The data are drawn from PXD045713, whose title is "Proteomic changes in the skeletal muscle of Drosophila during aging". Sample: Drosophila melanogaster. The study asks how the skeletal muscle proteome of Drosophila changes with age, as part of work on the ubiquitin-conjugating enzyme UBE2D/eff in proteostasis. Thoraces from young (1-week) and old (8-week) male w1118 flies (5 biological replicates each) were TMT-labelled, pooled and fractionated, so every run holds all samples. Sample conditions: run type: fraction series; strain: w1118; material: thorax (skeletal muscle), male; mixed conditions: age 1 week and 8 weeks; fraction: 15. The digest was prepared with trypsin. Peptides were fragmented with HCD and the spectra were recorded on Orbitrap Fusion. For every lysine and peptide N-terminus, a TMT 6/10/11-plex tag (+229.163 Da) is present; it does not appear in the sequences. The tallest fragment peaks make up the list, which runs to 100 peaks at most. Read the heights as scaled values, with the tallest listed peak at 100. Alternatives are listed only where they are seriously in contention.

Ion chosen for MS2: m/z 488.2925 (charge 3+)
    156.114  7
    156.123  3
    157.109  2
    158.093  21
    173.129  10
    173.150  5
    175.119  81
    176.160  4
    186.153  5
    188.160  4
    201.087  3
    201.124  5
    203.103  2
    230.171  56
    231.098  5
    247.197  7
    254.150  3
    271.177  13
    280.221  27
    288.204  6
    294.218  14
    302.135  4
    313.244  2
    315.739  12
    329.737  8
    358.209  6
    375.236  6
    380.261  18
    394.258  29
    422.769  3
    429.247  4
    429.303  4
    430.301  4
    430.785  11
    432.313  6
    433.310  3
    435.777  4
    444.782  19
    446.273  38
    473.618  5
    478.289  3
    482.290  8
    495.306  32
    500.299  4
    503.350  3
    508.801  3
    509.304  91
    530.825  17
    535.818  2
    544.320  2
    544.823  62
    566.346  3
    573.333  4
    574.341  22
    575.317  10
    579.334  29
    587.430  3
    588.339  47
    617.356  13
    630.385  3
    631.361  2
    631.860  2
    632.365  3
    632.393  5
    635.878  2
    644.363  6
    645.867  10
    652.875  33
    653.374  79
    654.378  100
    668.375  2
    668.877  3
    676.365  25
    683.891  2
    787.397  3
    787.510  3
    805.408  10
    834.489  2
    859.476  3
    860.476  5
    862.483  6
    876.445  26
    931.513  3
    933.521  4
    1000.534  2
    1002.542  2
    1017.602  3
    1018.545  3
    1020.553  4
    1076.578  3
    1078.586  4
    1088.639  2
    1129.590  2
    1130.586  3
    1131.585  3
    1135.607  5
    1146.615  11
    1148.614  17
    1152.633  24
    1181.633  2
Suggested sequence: KAETEASLR, secure
PTMs: only the fixed ones
Formula: C57[13C]8H113N15[15N]2O20
Calculated mass: 1461.8557 Da
Mass error: -0.0 ppm
Cleavages seen: 8 of 8
Taxon: Drosophila melanogaster
Neutral mass: 1461.856 Da
Order not shown by the fragments: none
Peak labels:
- 509.304: b5++
- 175.119: y1
- 544.823: b6++
- 230.171: tag ion
- 588.339: b7++
- 446.273: y4
- 579.334: b7-H2O++
- 394.258: b3++
- 876.445: y8
- 676.365: y6
- 158.093: y1-NH3
- 444.782: b4++
- 294.218: b1++
- 271.177: y2-NH3
- 173.129: int SL-CO
- 575.317: y5
- 805.408: y7
- 482.290: parent-H2O+++
- 329.737: b2++
- 288.204: y2
- 375.236: y3
- 358.209: y3-NH3
- 201.124: int SL
- 231.098: int ET
- 435.777: b4-H2O++
- 302.135: int AET
- 500.299: b5-H2O++
- 429.247: y4-NH3
- 201.087: int AE
- 587.430: b1
- 1017.602: b5
- 787.397: y7-H2O
- 787.510: b3
- 1088.639: b6
- 635.878: b8-H2O++
- 157.109: y1-H2O
- 535.818: b6-H2O++
- 203.103: int ET-CO